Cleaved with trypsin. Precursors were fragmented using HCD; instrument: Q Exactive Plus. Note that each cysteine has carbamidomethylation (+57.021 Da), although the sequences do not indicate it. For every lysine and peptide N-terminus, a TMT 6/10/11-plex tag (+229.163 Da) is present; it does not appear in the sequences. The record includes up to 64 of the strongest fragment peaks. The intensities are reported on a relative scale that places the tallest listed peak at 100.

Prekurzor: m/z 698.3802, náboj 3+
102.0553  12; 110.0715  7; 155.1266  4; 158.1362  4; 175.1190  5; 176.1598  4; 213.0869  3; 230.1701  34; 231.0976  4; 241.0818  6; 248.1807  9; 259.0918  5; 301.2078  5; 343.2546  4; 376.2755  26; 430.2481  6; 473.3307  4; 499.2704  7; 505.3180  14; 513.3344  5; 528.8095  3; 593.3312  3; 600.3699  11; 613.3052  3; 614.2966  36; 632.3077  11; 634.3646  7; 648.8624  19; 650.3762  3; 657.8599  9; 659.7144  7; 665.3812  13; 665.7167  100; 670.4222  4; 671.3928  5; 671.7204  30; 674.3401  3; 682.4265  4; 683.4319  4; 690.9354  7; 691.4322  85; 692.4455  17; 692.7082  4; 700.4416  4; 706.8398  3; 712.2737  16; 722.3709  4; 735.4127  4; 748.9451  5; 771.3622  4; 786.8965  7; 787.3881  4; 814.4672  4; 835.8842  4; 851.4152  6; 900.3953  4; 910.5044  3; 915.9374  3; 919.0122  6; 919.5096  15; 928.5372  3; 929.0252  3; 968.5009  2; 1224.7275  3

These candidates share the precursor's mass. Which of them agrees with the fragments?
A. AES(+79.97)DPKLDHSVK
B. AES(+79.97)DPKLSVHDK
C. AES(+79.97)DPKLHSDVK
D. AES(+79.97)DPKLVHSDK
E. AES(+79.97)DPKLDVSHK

Result: E, AES(+79.97)DPKLDVSHK. The b and y ions that match come to 7 for A, 7 for B, 7 for C, 7 for D and 9 for E.

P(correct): 99%
Fragment matches: y1 +K = 376.2755, y2 +H = 513.3344, y3 +S = 600.3699, y5 +DV = 814.4672, y8²⁺ +PKL = 691.4322, y9²⁺ +D = 748.9451, b1 +A = 301.2078, b2 +E = 430.2481, b4 +S(+79.97)D = 712.2737, y8-H2O²⁺ = 682.4265, b3-H3PO4 = 499.2704, b4-H3PO4 = 614.2966, b8-H3PO4²⁺ = 648.8624, precursor-H3PO4³⁺ = 665.7167, precursor-NH3³⁺ = 692.7082, internal DP = 213.0869, internal DPKL = 683.4319, Imm-E = 102.0553, Imm-H = 110.0715, tag ion = 230.1701